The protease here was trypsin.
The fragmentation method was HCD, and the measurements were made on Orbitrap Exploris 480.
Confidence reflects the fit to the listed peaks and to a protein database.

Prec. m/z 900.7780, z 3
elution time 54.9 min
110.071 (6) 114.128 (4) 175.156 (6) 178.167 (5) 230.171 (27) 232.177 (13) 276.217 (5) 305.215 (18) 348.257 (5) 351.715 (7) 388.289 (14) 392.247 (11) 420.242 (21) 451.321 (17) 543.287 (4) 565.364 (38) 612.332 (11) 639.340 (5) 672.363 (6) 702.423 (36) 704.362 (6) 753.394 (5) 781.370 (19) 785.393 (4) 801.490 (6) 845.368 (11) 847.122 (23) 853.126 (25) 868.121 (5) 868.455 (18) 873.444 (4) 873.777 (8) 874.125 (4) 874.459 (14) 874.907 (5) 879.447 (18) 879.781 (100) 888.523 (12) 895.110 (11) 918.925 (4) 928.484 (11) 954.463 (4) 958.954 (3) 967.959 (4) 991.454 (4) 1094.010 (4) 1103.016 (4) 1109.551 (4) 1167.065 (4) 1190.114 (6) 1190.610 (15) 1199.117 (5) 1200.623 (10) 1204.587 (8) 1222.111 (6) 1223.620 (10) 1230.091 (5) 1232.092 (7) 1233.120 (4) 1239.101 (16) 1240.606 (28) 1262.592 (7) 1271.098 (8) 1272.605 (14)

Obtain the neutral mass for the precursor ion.
By the relation M = (m/z − 1.00728) × 3, M is 2699.312 Da.

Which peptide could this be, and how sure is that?
[+304.2071]-DM[+15.9949]YDK[+304.2071]EYY[+79.9663]SVHNK[+304.2071]
Est. probability: 0.85
Also possible: [+304.2071]-DM[+15.9949]YDK[+304.2071]EY[+79.9663]YSVHNK[+304.2071] (0.15)

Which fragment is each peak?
[(110.071, "imm. H"), (305.215, "tag ion"), (351.715, "y3(2+)"), (392.247, "a1"), (420.242, "b1"), (451.321, "y1"), (565.364, "y2"), (639.340, "b5(2+)"), (702.423, "y3"), (781.370, "b4-CH4SO"), (785.393, "b7(2+)"), (801.490, "y4"), (845.368, "b4"), (868.121, "precursor-H3PO4(3+)"), (879.447, "precursor-CH4SO(3+)"), (888.523, "y5"), (895.110, "precursor-NH3(3+)"), (928.484, "y9(2+)")]

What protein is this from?
Hepatocyte growth factor receptor (MET, P08581), residues 1228 to 1240.

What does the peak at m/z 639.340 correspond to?
Peak m/z 639.340 -> b5(2+): the first 5 residues (DMYDK), charge 2+.